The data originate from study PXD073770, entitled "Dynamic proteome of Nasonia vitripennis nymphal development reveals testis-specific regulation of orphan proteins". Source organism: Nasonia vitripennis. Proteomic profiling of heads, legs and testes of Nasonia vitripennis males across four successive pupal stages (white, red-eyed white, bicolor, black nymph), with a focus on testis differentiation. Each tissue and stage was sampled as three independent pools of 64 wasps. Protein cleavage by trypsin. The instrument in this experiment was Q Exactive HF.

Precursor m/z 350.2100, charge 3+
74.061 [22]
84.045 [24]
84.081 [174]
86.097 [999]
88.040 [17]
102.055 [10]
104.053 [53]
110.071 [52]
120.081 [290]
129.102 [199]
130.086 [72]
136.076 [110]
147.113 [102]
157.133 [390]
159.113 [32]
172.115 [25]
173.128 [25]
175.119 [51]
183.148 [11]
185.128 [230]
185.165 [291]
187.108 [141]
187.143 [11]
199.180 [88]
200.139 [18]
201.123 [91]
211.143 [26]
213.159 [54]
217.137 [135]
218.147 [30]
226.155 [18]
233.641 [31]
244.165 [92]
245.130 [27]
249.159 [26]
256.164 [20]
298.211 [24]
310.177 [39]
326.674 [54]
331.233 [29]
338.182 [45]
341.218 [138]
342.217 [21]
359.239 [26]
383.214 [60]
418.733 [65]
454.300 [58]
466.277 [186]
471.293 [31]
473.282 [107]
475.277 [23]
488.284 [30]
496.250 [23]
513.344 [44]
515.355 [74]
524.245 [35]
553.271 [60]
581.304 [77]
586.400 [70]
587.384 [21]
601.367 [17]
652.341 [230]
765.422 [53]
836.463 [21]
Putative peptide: VIALADYRK
Confidence: almost certain
Precursor mass error: +0.5 ppm | Explained intensity: 62% | Cleavages seen: 7 of 8 | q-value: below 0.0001 | From protein: Nucleolar protein 56 (A0A7M7IWG8) | Location: 273-281 | Taxon: Nasonia vitripennis | Residues the ladder does not order: Y7-R8
Peak labels:
74.061 [22] (y1 2+)
84.045 [24] (unassigned)
84.081 [174] (K-NH3 immonium)
86.097 [999] (L/I immonium)
88.040 [17] (D immonium)
102.055 [10] (unassigned)
104.053 [53] (unassigned)
110.071 [52] (unassigned)
120.081 [290] (unassigned)
129.102 [199] (y1-H2O)
130.086 [72] (y1-NH3)
136.076 [110] (Y immonium)
147.113 [102] (y1)
157.133 [390] (int(IA-CO))
159.113 [32] (unassigned)
172.115 [25] (unassigned)
173.128 [25] (unassigned)
175.119 [51] (unassigned)
183.148 [11] (unassigned)
185.128 [230] (int(IA))
185.165 [291] (a2)
187.108 [141] (unassigned)
187.143 [11] (unassigned)
199.180 [88] (unassigned)
200.139 [18] (unassigned)
201.123 [91] (unassigned)
211.143 [26] (unassigned)
213.159 [54] (b2)
217.137 [135] (unassigned)
218.147 [30] (unassigned)
226.155 [18] (unassigned)
233.641 [31] (y3 2+)
244.165 [92] (unassigned)
245.130 [27] (unassigned)
249.159 [26] (unassigned)
256.164 [20] (int(ALA))
298.211 [24] (int(IAL))
310.177 [39] (unassigned)
326.674 [54] (y5 2+)
331.233 [29] (unassigned)
338.182 [45] (unassigned)
341.218 [138] (unassigned)
342.217 [21] (unassigned)
359.239 [26] (unassigned)
383.214 [60] (y6 2+)
418.733 [65] (y7 2+)
454.300 [58] (unassigned)
466.277 [186] (y3)
471.293 [31] (unassigned)
473.282 [107] (unassigned)
475.277 [23] (y8 2+)
488.284 [30] (unassigned)
496.250 [23] (unassigned)
513.344 [44] (unassigned)
515.355 [74] (unassigned)
524.245 [35] (unassigned)
553.271 [60] (unassigned)
581.304 [77] (y4)
586.400 [70] (unassigned)
587.384 [21] (unassigned)
601.367 [17] (unassigned)
652.341 [230] (y5)
765.422 [53] (y6)
836.463 [21] (y7)